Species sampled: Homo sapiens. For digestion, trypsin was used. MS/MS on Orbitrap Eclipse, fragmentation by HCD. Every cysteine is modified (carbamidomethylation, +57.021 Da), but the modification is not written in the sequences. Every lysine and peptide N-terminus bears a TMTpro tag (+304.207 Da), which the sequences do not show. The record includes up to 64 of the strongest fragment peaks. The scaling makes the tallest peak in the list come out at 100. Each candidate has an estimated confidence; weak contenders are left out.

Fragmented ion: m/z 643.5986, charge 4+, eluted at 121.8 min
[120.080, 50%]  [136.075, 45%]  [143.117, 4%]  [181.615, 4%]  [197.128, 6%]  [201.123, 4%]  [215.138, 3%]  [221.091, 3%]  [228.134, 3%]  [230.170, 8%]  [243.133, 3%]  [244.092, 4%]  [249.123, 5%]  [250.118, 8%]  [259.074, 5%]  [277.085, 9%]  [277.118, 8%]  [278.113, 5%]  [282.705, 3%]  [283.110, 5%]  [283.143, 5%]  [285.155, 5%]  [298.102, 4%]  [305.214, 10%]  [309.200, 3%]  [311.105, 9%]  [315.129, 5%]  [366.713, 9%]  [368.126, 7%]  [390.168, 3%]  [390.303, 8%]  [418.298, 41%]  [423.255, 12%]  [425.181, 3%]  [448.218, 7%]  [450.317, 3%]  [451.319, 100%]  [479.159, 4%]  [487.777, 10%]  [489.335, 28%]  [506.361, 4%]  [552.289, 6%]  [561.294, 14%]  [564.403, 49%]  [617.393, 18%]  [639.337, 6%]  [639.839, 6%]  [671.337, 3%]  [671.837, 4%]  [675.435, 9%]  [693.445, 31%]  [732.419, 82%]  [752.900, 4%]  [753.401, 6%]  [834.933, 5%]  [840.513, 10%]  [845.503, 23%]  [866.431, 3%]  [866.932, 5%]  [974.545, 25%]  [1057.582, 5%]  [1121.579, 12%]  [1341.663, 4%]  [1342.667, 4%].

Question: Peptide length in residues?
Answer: 16 amino acid residues.

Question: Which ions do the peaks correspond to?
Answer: 120.080 F immonium | 136.075 Y immonium | 215.138 internal-LE-CO | 221.091 internal-YG | 228.134 internal-IN | 243.133 internal-LE | 244.092 internal-QD | 249.123 internal-FE-CO | 250.118 internal-NY-CO | 259.074 internal-EM(ox)-H2O | 277.085 internal-EM(ox) | 277.118 internal-FE | 278.113 internal-NY | 282.705 y2++ | 283.110 internal-M(ox)Y-CO | 285.155 internal-GIN | 305.214 cleaved tag | 311.105 internal-M(ox)Y | 315.129 internal-AQD | 368.126 internal-M(ox)YG | 390.168 internal-LEM(ox) | 390.303 a1 | 418.298 b1 | 425.181 internal-NYF | 448.218 internal-YGIN | 451.319 y1 | 489.335 b2 | 564.403 y2 | 617.393 b3 | 639.337 precursor-NH3++++ | 675.435 y3-H2O | 693.445 y3 | 732.419 b4 | 840.513 y4 | 845.503 b5 | 974.545 b6 | 1057.582 b7-CH4SO | 1121.579 b7 | 1341.663 b9 | 1342.667 b9 M+1

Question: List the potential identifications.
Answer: IAQDLEM(ox)YGINYFEIK, probability 0.99

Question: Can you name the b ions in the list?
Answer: b1, b2, b3, b4, b5, b6, b7 and b9.

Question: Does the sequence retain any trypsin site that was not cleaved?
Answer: No missed cleavages.

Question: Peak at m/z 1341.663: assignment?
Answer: The ion b9 accounts for m/z 1341.663: the first 9 residues (IAQDLEMYG), charge 1+.